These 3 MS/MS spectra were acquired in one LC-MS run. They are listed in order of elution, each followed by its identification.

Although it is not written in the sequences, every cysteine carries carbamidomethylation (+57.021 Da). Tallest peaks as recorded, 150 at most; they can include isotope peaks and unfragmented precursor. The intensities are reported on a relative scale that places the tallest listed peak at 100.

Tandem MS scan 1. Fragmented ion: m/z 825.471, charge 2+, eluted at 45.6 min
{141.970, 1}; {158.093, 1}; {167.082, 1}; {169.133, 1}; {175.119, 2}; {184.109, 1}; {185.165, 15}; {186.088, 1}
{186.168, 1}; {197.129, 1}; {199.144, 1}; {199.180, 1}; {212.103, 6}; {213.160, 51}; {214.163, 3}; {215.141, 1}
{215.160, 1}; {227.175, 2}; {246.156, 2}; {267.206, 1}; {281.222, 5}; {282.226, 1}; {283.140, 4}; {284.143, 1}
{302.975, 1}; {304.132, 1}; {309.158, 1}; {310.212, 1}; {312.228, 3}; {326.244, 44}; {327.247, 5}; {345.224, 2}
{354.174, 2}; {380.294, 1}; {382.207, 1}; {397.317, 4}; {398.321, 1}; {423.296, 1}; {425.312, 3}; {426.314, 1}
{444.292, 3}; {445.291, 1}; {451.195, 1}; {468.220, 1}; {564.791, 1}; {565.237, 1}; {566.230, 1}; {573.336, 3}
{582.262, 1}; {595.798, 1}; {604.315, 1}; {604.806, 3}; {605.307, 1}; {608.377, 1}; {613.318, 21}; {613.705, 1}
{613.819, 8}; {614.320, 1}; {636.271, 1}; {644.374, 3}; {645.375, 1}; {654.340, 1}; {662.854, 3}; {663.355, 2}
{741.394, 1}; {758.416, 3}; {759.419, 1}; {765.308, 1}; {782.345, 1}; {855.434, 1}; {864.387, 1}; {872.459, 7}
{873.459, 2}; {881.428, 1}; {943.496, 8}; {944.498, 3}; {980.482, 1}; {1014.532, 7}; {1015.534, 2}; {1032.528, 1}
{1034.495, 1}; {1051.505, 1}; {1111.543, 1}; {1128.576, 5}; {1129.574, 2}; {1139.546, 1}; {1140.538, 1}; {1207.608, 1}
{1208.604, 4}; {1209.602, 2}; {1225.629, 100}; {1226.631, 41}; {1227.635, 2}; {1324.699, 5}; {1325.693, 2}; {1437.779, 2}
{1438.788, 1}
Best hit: VLLVPNAANNAEVVAR - high, 99%
Cleavages seen: 14 of 15
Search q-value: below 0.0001
Precursor neutral mass: 1648.927 Da
Marked peaks:
m/z 1225.629: y12
m/z 213.160: b2
m/z 326.244: b3
m/z 1226.631: y12 M+1
m/z 613.318: y12++
m/z 185.165: a2
m/z 613.819: y12++ M+1
m/z 943.496: y9
m/z 872.459: y8
m/z 1014.532: y10
m/z 212.103: PN internal
m/z 327.247: b3 M+1
m/z 1128.576: y11
m/z 1324.699: y13
m/z 1208.604: y12-NH3
m/z 283.140: PNA internal
m/z 397.317: a4
m/z 214.163: b2 M+1
m/z 662.854: y13++
m/z 444.292: y4
m/z 604.806: y12-NH3++
m/z 644.374: y6
m/z 758.416: y7
m/z 944.498: y9 M+1
m/z 425.312: b4
m/z 573.336: y5
m/z 1015.534: y10 M+1
m/z 246.156: y2
m/z 345.224: y3
m/z 227.175: LL internal
m/z 1227.635: y12 M+2
m/z 175.119: y1
m/z 1209.602: y12-NH3 M+1
m/z 1437.779: y14
m/z 1325.693: y13 M+1
m/z 873.459: y8 M+1
m/z 1129.574: y11 M+1
m/z 663.355: y13++ M+1
m/z 605.307: y12-NH3++ M+1
m/z 1438.788: y14 M+1
m/z 654.340: y13-NH3++
m/z 1207.608: y12-H2O
m/z 186.168: a2 M+1
m/z 184.109: PN-CO internal
m/z 604.315: y12-H2O++
m/z 468.220: PNAAN internal
m/z 1111.543: y11-NH3
m/z 199.144: VV internal
m/z 158.093: y1-NH3
m/z 645.375: y6 M+1
m/z 855.434: y8-NH3
m/z 759.419: y7 M+1
m/z 199.180: LL-CO internal
m/z 614.320: y12++ M+2
m/z 310.212: LVP internal
m/z 741.394: y7-NH3
m/z 582.262: PNAANN internal
m/z 186.088: NA internal
m/z 426.314: b4 M+1
m/z 423.296: LLVP internal
m/z 169.133: VP-CO internal
m/z 398.321: a4 M+1
m/z 445.291: y4 M+1
m/z 564.791: y11++
m/z 382.207: VPNA internal
m/z 197.129: VP internal
m/z 284.143: PNA internal M+1

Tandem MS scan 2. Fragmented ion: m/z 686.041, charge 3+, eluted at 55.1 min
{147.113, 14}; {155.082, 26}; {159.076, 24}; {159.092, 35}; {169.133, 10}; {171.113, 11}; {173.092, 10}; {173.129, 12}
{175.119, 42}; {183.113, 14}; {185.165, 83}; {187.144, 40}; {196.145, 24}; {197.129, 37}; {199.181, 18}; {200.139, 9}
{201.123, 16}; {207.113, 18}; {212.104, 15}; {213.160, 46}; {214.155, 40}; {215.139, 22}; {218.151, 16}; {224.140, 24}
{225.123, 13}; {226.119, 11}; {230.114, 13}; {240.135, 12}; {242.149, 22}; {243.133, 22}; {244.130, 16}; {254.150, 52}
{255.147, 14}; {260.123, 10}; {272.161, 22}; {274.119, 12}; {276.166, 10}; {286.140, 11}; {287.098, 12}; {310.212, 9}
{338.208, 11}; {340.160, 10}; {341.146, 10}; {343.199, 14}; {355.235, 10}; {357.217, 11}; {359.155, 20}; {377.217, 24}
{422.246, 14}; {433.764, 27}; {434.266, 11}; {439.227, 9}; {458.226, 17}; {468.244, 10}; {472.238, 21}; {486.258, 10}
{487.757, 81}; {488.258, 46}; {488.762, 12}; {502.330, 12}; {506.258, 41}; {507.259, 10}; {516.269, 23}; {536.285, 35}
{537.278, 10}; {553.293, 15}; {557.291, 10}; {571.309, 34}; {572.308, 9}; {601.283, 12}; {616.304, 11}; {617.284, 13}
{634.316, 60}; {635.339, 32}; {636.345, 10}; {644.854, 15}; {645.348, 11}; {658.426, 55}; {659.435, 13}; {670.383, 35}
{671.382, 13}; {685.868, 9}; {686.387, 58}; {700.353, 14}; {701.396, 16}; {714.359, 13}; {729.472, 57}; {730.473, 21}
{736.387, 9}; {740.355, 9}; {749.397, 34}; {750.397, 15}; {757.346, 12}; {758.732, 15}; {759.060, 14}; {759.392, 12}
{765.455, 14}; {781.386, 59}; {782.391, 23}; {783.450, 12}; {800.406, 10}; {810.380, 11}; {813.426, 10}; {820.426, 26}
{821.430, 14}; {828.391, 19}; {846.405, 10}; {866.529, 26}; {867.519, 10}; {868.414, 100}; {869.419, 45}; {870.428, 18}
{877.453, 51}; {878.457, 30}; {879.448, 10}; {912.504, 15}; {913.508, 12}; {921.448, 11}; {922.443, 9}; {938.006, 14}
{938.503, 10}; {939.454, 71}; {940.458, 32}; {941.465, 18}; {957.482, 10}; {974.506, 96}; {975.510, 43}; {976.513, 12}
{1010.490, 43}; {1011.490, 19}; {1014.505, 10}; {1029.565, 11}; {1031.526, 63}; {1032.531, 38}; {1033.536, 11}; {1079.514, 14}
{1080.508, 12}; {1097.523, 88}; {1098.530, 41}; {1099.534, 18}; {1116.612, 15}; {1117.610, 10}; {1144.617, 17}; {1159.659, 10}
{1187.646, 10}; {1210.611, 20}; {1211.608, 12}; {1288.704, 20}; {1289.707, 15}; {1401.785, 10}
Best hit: IVVDSGVLELGPGANVNGFAK - high, 99%
Cleavages seen: 15 of 20
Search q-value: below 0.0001
Precursor neutral mass: 2055.101 Da
Marked peaks:
m/z 974.506: y10
m/z 185.165: a2
m/z 487.757: y10++
m/z 1031.526: y11
m/z 877.453: y9
m/z 213.160: b2
m/z 488.258: y10++ M+1
m/z 975.510: y10 M+1
m/z 1032.531: y11 M+1
m/z 670.383: b7
m/z 536.285: y5
m/z 571.309: b6
m/z 749.397: y7
m/z 878.457: y9 M+1
m/z 820.426: y8
m/z 516.269: y11++
m/z 359.155: VDSG internal
m/z 1144.617: y12
m/z 218.151: y2
m/z 244.130: SGV internal
m/z 201.123: y2-NH3
m/z 750.397: y7 M+1
m/z 553.293: b6-H2O
m/z 912.504: b9
m/z 212.104: GPG internal
m/z 765.455: b8-H2O
m/z 183.113: y3++
m/z 821.430: y8 M+1
m/z 422.246: y4
m/z 147.113: y1
m/z 671.382: b7 M+1
m/z 976.513: y10 M+2
m/z 913.508: b9 M+1
m/z 783.450: b8
m/z 488.762: y10++ M+2
m/z 1033.536: y11 M+2
m/z 226.119: PGA internal
m/z 340.160: PGAN internal
m/z 957.482: y10-NH3
m/z 1014.505: y11-NH3
m/z 439.227: y9++
m/z 572.308: b6 M+1
m/z 200.139: y2-H2O
Another precursor seems to contribute: ASLATESWLSAASFQETTR/3 at m/z 686.00, with b2 159.076, y1 175.119, b3 272.161, y2 276.166, b4 343.199, y3 377.217, y4 506.258, y5 634.316, y6 781.386, b8 846.405, y7 868.414, y8 939.454, y9 1010.490, y10 1097.523, y11 1210.611

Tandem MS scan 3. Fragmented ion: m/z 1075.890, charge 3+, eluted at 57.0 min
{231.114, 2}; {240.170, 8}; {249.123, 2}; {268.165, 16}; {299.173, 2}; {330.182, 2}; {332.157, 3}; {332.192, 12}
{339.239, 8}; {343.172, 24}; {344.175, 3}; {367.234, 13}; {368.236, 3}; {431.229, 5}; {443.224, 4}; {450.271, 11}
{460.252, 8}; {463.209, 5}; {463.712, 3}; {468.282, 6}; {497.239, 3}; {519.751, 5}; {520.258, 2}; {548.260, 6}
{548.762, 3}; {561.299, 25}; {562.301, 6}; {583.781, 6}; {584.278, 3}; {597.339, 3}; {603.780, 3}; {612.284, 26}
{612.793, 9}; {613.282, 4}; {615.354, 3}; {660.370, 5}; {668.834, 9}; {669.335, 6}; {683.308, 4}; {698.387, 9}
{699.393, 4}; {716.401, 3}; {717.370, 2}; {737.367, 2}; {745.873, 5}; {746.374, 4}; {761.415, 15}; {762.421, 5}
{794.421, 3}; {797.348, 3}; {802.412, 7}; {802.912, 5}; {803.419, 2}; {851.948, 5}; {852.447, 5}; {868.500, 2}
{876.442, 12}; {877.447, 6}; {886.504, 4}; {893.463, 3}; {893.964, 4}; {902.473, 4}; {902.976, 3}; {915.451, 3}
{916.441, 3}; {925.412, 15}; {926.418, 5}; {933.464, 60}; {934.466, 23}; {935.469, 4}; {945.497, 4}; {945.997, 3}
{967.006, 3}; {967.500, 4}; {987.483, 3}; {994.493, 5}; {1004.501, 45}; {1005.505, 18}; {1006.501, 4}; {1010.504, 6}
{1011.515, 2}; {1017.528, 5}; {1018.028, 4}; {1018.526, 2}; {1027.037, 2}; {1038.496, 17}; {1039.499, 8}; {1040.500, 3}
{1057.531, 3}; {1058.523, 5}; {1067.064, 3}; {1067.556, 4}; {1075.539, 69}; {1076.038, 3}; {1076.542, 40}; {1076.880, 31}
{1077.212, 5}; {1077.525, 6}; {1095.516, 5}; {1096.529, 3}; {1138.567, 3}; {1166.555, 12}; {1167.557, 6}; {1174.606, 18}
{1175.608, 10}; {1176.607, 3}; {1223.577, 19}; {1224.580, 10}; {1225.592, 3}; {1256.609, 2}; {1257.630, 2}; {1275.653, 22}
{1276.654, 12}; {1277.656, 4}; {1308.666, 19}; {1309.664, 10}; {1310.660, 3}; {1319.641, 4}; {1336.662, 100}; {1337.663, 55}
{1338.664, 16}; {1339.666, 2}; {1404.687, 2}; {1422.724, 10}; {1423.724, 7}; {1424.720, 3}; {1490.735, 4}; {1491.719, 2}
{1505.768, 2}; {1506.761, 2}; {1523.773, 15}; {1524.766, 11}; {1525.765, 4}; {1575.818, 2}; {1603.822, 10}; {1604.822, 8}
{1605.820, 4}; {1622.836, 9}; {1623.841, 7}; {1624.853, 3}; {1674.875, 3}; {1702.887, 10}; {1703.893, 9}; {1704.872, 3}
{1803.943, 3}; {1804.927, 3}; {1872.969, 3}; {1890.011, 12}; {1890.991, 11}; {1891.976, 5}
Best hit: RADPGDANQIGAGLPGIVTFTVAAGDTVTQGQK - high, 99%
Cleavages seen: 23 of 32
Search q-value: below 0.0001
Precursor neutral mass: 3224.648 Da
Marked peaks:
m/z 1336.662: b14
m/z 933.464: y9
m/z 1337.663: b14 M+1
m/z 1004.501: y10
m/z 561.299: y5
m/z 343.172: b3
m/z 934.466: y9 M+1
m/z 1275.653: y13
m/z 1223.577: b13
m/z 1308.666: a14
m/z 1005.505: y10 M+1
m/z 1174.606: y12
m/z 1038.496: b10
m/z 268.165: GLP internal
m/z 1338.664: b14 M+2
m/z 1523.773: y15
m/z 761.415: y7
m/z 925.412: b9
m/z 367.234: PGIV internal
m/z 1890.011: y19
m/z 1166.555: b12
m/z 876.442: y8
m/z 332.192: y3
m/z 1276.654: y13 M+1
m/z 1524.766: y15 M+1
m/z 1422.724: y14
m/z 1309.664: a14 M+1
m/z 1702.887: b18
m/z 1603.822: b17
m/z 1175.608: y12 M+1
m/z 1224.580: b13 M+1
m/z 668.834: b14++
m/z 1622.836: y16
m/z 1703.893: b18 M+1
m/z 460.252: y4
m/z 1039.499: b10 M+1
m/z 1604.822: b17 M+1
m/z 802.412: b17++
m/z 1423.724: y14 M+1
m/z 1623.841: y16 M+1
m/z 468.282: PGIVT internal
m/z 548.260: b11++
m/z 1167.557: b12 M+1
m/z 877.447: y8 M+1
m/z 562.301: y5 M+1
m/z 669.335: b14++ M+1
m/z 1010.504: a10
m/z 583.781: b12++
m/z 926.418: b9 M+1
m/z 1017.528: b21-H2O++
m/z 660.370: y6
m/z 802.912: b17++ M+1
m/z 1095.516: b11
m/z 745.873: b16++
m/z 851.948: b18++
m/z 519.751: b10++
m/z 463.209: b9++
m/z 852.447: b18++ M+1
m/z 762.421: y7 M+1
m/z 945.497: y19++
m/z 746.374: b16++ M+1
m/z 443.224: y4-NH3
m/z 1018.028: b21-H2O++ M+1
m/z 1006.501: y10 M+2
m/z 902.473: b19++
m/z 1605.820: b17 M+2
m/z 683.308: b7
m/z 967.500: b20-H2O++ M+1
m/z 935.469: y9 M+2
m/z 1319.641: b14-NH3
m/z 1490.735: b16
m/z 1277.656: y13 M+2
m/z 893.964: b19-H2O++ M+1
m/z 1525.765: y15 M+2
m/z 1057.531: y11-H2O
m/z 893.463: b19-H2O++
m/z 1040.500: b10 M+2
m/z 916.441: y9-NH3
m/z 967.006: b20-H2O++
m/z 1067.064: b22-H2O++
m/z 584.278: b12++ M+1
m/z 615.354: PGIVTF internal
m/z 1176.607: y12 M+2
m/z 902.976: b19++ M+1
m/z 987.483: y10-NH3
m/z 1096.529: b11 M+1
m/z 1225.592: b13 M+2
m/z 1624.853: y16 M+2
m/z 945.997: y19++ M+1
m/z 1872.969: y19-NH3
m/z 603.780: b13-NH3++
m/z 1310.660: a14 M+2
m/z 915.451: y9-H2O
m/z 463.712: b9++ M+1
m/z 1424.720: y14 M+2
m/z 548.762: b11++ M+1
m/z 344.175: b3 M+1
m/z 1803.943: b19
m/z 1138.567: a12
m/z 797.348: b8
m/z 368.236: PGIV internal M+1
m/z 1339.666: b14 M+3
m/z 803.419: b17++ M+2
m/z 1506.761: y15-H2O M+1
m/z 249.123: TF internal
m/z 1018.526: b21-H2O++ M+2
m/z 520.258: b10++ M+1
m/z 1575.818: a17
m/z 299.173: QIG internal
m/z 1011.515: a10 M+1
m/z 1505.768: y15-H2O
m/z 231.114: TF-H2O internal

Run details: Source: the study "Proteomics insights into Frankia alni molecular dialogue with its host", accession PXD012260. Material from Frankia alni ACN14a was analysed. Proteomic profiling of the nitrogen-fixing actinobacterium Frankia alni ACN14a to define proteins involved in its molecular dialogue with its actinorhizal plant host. Recorded for this sample: strain: ACN14a. Proteolytic enzyme: trypsin. Tandem mass spectra were obtained on Q Exactive.